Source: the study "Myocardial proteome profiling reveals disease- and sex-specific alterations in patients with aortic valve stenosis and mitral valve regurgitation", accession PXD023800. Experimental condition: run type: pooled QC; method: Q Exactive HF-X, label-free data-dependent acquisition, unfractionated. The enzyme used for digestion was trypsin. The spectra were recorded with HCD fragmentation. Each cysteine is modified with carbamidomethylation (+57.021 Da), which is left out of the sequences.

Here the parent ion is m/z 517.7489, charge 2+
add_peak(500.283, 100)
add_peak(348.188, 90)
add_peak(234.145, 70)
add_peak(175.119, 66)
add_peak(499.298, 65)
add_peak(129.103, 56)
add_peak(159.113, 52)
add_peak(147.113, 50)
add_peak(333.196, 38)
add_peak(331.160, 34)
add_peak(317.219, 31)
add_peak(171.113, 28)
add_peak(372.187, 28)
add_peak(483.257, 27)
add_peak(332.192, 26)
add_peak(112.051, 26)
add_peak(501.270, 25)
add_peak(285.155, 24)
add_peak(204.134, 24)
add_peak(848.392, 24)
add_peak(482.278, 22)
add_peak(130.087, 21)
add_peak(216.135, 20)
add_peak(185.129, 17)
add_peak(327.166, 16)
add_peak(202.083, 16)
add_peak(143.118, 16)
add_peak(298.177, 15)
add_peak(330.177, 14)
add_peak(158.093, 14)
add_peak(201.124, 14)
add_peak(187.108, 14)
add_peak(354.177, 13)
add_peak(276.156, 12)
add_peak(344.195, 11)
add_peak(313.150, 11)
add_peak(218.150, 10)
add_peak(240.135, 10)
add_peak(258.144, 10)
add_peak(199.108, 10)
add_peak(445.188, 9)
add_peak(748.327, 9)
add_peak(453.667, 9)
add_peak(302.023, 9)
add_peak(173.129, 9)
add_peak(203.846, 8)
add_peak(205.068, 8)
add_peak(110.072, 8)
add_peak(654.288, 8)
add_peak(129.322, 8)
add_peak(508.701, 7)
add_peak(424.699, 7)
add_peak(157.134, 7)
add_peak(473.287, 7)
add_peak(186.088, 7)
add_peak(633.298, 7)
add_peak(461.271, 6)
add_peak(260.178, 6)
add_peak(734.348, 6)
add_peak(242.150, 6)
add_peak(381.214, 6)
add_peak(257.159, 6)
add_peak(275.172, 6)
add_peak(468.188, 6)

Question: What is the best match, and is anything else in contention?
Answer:
* SVNTHDYAK [very strong, 99%]

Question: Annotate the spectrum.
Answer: 147.113: y1; 218.150: y2; 381.214: y3; 633.298: y5; 734.348: y6; 848.392: y7; 424.699: y7++; 187.108: b2; 654.288: b6; 129.103: y1-H2O; 130.087: y1-NH3; 201.124: y2-NH3; 159.113: a2; 110.072: imm H